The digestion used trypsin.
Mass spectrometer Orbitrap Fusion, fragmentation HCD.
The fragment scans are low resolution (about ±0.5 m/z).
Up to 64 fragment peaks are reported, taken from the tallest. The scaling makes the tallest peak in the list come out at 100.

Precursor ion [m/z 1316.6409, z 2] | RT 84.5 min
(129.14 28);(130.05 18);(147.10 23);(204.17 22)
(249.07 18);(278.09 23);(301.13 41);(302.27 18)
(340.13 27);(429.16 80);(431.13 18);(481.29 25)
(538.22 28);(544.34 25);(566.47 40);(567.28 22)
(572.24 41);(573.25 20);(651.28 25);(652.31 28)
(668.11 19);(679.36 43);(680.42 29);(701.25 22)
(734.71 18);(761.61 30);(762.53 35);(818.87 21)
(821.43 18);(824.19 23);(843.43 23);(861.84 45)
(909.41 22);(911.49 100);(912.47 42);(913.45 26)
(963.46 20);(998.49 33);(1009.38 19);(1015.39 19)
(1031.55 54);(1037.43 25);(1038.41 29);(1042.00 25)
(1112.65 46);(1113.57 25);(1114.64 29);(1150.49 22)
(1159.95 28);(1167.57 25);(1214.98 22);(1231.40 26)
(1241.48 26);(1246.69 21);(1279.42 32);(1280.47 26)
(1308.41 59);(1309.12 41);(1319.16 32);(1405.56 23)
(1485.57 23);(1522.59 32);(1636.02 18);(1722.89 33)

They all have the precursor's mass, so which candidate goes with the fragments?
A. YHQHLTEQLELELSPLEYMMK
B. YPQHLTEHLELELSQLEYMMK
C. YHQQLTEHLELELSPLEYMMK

A; YHQHLTEQLELELSPLEYMMK. Matched b and y ions per candidate: 17 for A, 5 for B and 15 for C.

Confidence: 0.99
Ion assignments:
147.10,y1
278.09,y2
572.24,y4
701.25,y5
911.49,y7
998.49,y8
301.13,b2
429.16,b3
679.36,b5
909.41,b7
1037.43,b8
1150.49,b9
761.61,b12 2+
1112.65,b18 2+
129.14,y1-H2O
538.22,a4
651.28,a5
573.25,y4 iso1
912.47,y7 iso1